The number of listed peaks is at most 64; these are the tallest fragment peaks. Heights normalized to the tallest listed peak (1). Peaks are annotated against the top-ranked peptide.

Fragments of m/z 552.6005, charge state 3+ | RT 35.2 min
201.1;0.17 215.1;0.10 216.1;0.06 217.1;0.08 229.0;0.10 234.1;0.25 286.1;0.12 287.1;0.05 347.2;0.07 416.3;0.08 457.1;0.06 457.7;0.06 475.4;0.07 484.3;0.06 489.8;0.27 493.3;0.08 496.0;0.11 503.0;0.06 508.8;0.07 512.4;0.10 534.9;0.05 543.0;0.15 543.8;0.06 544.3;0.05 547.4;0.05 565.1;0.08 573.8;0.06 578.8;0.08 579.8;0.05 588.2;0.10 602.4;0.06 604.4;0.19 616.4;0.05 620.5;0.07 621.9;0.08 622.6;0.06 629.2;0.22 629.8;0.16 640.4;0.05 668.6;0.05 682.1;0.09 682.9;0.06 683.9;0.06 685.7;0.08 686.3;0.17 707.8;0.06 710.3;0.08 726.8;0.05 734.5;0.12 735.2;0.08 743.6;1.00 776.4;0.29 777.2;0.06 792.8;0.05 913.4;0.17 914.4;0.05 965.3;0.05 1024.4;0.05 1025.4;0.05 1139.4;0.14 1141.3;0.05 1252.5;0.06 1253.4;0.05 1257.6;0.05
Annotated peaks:
234.1: y2
347.2: y3
475.4: y5
604.4: y6
776.4: y8
913.4: y9
578.8: y11(2+)
1257.6: y12
629.2: y12(2+)
686.3: y13(2+)
743.6: y14(2+)
496.0: y14(3+)
792.8: y15(2+)
286.1: b3
217.1: y2-NH3
512.4: y10-H2O(2+)
1139.4: y11-NH3
734.5: y14-H2O(2+)
777.2: y8 iso1
914.4: y9 iso1
Peptide call: AVDLTDQHGDEGALSK
Est. probability: 0.99
Modifications: none
Chemical formula: C68H110N20O28
Monoisotopic mass: 1654.7798 Da
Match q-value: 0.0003
Precursor neutral mass: 1654.780 Da

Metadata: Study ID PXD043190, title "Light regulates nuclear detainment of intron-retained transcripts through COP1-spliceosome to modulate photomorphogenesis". The biological material was derived from Arabidopsis thaliana. Conditions of this sample: genotype: DCS5 overexpression (YFP tag); treatment: immunoprecipitation bait DCS5 (YFP tag). Proteins were cut into peptides with trypsin. Which instrument and fragmentation? Orbitrap Fusion and HCD. Fragment m/z values are accurate only to about 0.5.